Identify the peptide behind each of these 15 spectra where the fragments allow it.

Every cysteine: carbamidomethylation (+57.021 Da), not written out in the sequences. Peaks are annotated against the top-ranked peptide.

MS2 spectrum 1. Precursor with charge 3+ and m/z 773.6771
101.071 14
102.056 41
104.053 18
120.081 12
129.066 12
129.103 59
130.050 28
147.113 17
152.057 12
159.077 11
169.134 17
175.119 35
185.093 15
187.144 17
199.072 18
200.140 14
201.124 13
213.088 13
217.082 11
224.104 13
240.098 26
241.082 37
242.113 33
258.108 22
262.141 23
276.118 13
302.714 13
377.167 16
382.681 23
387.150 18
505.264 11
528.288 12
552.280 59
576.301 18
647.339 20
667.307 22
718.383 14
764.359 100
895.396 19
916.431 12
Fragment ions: 175.119 (y1 +R) | 552.280 (y4 +TFE) | 667.307 (y5 +D) | 764.359 (y6 +P) | 382.681 (y6++) | 895.396 (y7 +M) | 159.077 (b2 +AS) | 242.113 (b3-H2O) | 505.264 (b10-H3PO4++) | 101.071 (immonium Q) | 102.056 (immonium E) | 104.053 (immonium M) | 120.081 (immonium F)
Likeliest peptide: ASTIQS[+79.9663]PVKDTSEMPDTFER (0.60); alternatively ASTIQSPVKDTS[+79.9663]EMPDTFER (0.15); alternatively ASTIQSPVKDT[+79.9663]SEMPDTFER (0.05); alternatively AST[+79.9663]IQSPVKDTSEMPDTFER (0.05)
Positional isomers that this scan does not fully resolve.

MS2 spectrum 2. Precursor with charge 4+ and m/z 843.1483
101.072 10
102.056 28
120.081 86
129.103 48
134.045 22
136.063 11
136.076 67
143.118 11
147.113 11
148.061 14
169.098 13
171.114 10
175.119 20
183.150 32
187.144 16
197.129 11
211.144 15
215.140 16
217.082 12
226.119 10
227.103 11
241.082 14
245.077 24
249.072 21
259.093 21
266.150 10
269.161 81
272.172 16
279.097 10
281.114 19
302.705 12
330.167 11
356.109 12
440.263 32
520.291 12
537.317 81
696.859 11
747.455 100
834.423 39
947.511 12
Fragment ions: 175.119 (y1 +R) | 272.172 (y2 +P) | 440.263 (y4 +PA) | 537.317 (y5 +P) | 269.161 (y5++) | 747.455 (y7 +PL) | 226.119 (b2 +QP) | 520.291 (y5-NH3) | 696.859 (b13-NH3++) | 101.072 (a1) | 266.150 (internal PPA) | 330.167 (internal TID) | 102.056 (immonium E)
Likeliest peptide: QPVDKKPETGTIDLTGTDDEEDS[+79.9663]APLPPAPR (0.25); alternatively QPVDKKPETGTIDLT[+79.9663]GTDDEEDSAPLPPAPR (0.10); alternatively QPVDKKPETGT[+79.9663]IDLTGTDDEEDSAPLPPAPR (0.10); alternatively QPVDKKPET[+79.9663]GTIDLTGTDDEEDSAPLPPAPR (0.10); alternatively something unlisted (0.45)
Positional isomers that this scan does not fully resolve.

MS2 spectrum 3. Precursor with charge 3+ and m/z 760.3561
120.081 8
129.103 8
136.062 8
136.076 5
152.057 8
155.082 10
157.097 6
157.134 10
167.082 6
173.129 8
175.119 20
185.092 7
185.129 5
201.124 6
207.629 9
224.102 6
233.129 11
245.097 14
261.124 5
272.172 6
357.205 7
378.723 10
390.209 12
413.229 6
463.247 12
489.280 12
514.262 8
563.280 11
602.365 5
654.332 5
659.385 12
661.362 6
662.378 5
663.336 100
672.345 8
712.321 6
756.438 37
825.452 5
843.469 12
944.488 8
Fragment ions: 175.119 (y1 +R) | 390.209 (y3 +SQ) | 489.280 (y4 +V) | 602.365 (y5 +L) | 659.385 (y6 +G) | 756.438 (y7 +P) | 378.723 (y7++) | 843.469 (y8 +S) | 185.129 (b2 +AI) | 825.452 (y8-H2O) | 413.229 (y8-H2O++) | 157.134 (a2) | 136.076 (immonium Y)
Likeliest peptide: AISPM[+15.9949]PS[+79.9663]PANGGPYSPGLVSQR (0.50); alternatively AIS[+79.9663]PM[+15.9949]PSPANGGPYSPGLVSQR (0.35); alternatively something unlisted (0.15)
Positional isomers that this scan does not fully resolve.

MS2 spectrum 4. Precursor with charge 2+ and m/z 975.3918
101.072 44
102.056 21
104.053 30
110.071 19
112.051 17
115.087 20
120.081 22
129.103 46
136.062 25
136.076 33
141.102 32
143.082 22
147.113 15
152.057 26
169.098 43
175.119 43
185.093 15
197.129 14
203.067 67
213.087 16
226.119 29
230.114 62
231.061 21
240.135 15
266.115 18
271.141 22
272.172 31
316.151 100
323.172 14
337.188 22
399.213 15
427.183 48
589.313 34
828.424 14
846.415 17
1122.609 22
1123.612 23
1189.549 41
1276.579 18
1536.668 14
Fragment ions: 589.313 (b5) | 846.415 (b7 +QE) | 1189.549 (b10 +EVD) | 1276.579 (b11 +S) | 1536.668 (b13 +ME) | 203.067 (y2-H3PO4) | 316.151 (y3-H3PO4) | 101.072 (immonium Q) | 102.056 (immonium E) | 104.053 (immonium M) | 120.081 (immonium F)
Likeliest peptide: LFRGDQEEVDSMELS[+79.9663]D (0.90)

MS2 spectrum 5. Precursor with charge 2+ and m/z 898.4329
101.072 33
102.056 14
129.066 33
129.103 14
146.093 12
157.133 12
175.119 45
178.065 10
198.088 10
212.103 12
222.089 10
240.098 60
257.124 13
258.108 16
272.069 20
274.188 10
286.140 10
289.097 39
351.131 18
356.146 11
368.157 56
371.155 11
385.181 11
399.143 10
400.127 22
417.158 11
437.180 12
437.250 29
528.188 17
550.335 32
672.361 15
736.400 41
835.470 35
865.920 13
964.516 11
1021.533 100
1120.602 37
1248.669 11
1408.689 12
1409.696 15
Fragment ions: nothing assigned
Likeliest peptide: not identified

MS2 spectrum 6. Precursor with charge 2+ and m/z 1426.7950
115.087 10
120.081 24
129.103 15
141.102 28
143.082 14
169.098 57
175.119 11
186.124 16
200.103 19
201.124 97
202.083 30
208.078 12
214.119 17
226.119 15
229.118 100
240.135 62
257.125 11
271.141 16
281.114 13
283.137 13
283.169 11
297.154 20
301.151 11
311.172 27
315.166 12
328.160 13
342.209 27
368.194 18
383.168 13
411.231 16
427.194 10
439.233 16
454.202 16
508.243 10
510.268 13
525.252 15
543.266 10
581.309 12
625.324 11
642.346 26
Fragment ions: 175.119 (y1 +R) | 226.119 (b3 +AGP) | 297.154 (b4 +A) | 625.324 (b7 +QSL) | 120.081 (immonium F)
Likeliest peptide: AGPAQSLGFVYRILLHLM[+15.9949]RAAIPWR (0.60); alternatively something unlisted (0.40)

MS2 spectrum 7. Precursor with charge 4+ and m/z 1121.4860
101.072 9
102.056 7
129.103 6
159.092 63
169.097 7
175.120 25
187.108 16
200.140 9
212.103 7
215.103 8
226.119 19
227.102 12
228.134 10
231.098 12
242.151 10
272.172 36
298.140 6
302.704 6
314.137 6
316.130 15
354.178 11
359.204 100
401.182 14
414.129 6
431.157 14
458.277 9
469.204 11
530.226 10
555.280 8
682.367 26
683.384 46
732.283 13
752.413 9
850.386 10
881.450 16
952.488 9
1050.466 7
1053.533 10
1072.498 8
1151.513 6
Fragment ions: nothing assigned
Likeliest peptide: not identified

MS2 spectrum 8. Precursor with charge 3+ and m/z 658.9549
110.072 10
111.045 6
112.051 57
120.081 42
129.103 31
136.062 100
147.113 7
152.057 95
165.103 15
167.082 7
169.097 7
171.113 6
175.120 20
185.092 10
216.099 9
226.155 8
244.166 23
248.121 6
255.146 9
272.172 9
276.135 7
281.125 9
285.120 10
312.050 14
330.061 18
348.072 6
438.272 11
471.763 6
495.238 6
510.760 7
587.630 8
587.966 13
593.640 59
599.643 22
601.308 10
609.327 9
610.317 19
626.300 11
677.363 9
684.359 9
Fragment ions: nothing assigned
Likeliest peptide: none found

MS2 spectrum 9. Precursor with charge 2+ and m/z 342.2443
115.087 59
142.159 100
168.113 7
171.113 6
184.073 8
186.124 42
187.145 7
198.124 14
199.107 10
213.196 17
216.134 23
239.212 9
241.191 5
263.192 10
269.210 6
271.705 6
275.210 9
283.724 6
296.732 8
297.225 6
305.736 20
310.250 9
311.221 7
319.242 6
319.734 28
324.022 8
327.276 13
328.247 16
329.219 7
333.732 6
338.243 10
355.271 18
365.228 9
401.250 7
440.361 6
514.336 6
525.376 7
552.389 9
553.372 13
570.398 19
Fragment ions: nothing assigned
Likeliest peptide: no confident match

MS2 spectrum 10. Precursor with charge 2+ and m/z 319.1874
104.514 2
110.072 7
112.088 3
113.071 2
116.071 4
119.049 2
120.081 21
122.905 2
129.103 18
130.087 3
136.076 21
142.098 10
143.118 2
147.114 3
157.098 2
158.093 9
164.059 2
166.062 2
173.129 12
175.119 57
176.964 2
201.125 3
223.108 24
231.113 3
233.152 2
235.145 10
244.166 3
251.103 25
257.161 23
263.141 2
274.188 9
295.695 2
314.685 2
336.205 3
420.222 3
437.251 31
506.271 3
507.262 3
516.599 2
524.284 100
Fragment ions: nothing assigned
Likeliest peptide: unassigned

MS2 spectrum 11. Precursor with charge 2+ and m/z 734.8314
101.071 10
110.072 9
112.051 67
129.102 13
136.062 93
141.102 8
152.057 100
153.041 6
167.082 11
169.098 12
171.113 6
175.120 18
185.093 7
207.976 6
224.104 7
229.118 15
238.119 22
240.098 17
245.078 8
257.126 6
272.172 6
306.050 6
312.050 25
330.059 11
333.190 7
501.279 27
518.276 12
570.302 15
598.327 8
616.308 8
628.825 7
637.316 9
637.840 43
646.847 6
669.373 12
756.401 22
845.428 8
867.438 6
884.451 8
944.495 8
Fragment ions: 175.120 (y1 +R) | 333.190 (y3 +SA) | 501.279 (y5 +PA) | 229.118 (b2 +LD) | 570.302 (y6-H2O) | 669.373 (y7-H2O) | 756.401 (y8-H3PO4) | 884.451 (y9-H3PO4) | 101.071 (immonium Q)
Likeliest peptide: LDEQQS[+79.9663]VSPASAR via the M+1 peak (0.85); alternatively something unlisted (0.15)

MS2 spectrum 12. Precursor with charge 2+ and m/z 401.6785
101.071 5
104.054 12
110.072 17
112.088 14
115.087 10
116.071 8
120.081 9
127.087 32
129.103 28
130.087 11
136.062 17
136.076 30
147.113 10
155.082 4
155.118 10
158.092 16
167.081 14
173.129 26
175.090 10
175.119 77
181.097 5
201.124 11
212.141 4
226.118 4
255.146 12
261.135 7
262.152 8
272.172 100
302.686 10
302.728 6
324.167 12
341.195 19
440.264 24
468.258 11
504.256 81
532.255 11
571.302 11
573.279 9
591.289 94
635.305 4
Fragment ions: nothing assigned
Likeliest peptide: no reliable match

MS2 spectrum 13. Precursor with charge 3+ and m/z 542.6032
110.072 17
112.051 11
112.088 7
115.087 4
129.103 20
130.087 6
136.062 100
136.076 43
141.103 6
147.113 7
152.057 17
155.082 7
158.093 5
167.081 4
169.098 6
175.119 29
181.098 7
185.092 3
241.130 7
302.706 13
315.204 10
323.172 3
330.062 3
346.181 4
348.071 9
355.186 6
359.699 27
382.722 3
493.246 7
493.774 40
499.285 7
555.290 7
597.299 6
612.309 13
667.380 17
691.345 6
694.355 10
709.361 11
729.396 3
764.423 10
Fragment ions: 147.113 (y1 +K) | 315.204 (y3 +PA) | 499.285 (y5 +PS) | 667.380 (y7 +PA) | 764.423 (y8 +P) | 382.722 (y8++) | 129.103 (y1-H2O) | 130.087 (y1-NH3)
Likeliest peptide: ESKPAAT[+79.9663]PPPAPSPAK (0.65); alternatively something unlisted (0.35)

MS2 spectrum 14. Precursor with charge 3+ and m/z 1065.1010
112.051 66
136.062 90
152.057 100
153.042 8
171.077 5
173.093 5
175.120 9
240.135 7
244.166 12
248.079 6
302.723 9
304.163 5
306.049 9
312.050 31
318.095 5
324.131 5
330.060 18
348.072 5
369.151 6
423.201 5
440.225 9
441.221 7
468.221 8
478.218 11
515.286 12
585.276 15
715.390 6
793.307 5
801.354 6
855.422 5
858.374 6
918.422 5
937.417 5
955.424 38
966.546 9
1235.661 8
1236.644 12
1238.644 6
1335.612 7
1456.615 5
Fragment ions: nothing assigned
Likeliest peptide: not identified

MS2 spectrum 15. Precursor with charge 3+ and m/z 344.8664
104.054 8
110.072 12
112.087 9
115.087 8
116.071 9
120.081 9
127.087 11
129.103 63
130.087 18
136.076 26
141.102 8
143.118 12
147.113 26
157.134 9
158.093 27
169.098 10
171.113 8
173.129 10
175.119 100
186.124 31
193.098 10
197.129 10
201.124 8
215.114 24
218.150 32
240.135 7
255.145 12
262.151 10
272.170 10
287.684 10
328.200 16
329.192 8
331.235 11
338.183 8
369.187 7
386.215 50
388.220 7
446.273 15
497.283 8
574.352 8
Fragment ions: nothing assigned
Likeliest peptide: no peptide assigned

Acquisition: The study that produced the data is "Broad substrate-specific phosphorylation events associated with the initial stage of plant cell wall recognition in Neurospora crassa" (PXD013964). Sampled organism(s): Neurospora crassa. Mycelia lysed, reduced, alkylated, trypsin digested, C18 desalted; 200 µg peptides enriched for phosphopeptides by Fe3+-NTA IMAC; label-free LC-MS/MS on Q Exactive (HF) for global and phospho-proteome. The digest was prepared with trypsin.